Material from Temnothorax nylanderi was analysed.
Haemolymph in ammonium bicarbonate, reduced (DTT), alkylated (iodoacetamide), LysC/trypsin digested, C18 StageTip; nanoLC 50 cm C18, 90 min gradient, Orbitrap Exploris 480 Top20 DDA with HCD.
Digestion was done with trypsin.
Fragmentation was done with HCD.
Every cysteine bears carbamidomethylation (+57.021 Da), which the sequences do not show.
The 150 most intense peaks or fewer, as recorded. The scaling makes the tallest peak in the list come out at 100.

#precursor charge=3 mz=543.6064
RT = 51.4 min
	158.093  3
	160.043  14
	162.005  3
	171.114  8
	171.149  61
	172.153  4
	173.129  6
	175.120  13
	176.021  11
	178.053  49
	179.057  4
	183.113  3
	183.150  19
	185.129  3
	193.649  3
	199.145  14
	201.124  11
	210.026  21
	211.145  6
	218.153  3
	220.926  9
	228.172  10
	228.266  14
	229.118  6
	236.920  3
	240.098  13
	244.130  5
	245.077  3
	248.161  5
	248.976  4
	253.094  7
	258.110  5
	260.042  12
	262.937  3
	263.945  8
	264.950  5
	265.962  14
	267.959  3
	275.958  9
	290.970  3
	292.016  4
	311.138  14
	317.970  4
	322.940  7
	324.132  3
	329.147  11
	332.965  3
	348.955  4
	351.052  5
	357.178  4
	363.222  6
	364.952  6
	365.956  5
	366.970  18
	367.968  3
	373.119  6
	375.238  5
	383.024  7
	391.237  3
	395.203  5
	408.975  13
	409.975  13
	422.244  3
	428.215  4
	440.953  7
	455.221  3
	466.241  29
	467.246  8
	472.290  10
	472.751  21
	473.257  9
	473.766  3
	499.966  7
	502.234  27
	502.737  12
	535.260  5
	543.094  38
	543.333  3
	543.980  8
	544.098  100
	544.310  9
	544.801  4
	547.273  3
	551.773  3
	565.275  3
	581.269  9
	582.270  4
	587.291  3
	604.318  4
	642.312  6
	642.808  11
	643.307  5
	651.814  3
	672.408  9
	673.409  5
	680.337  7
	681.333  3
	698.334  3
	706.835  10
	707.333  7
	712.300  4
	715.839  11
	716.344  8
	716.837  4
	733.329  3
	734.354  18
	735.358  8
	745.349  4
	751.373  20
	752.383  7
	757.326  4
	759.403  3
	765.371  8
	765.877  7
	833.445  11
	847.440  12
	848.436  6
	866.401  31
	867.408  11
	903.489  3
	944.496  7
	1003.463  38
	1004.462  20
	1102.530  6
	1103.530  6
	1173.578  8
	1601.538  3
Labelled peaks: y1 175.120; y3 395.203; y4 466.241; y5 581.269; y6 680.337; y7 751.373; y8 866.401; y9 1003.463; y9^2 502.234; y10 1102.530; y10^2 551.773; y11 1173.578; y11^2 587.291; y13^2 715.839; y14^2 765.371; b2 199.145; y1-17 158.093; y7-17 734.354; y12-18^2 642.312; y12-17^2 642.808; y13-18^2 706.835; a2 171.149; internal EQA-18 311.138; internal HDA 324.132; internal EQA 329.147; internal VEQ 357.178; internal VEQA 428.215; a2+i 172.153; y4+i 467.246; y9^2+i 502.737; y5+i 582.270; y12-17^2+i 643.307; y13-18^2+i 707.333; y13^2+i 716.344; y7-17+i 735.358; y7+i 752.383; y14^2+i 765.877; y8+i 867.408; y9+i 1004.462; y10+i 1103.530
Proposed sequence: VVEQAVHDAVDAGYR, 99%
PTMs: none
Calculated mass: 1627.7954 Da
Precursor mass error: +1.2 ppm
Matched intensity: 40%
Protein match: NADP-dependent oxidoreductase domain-containing protein (DBV15_00782, A0A4S2KPW6)
Position in protein: 7-21
Measured neutral mass: 1627.797 Da
Residues whose order the peaks leave open: E3-Q4, G13-Y14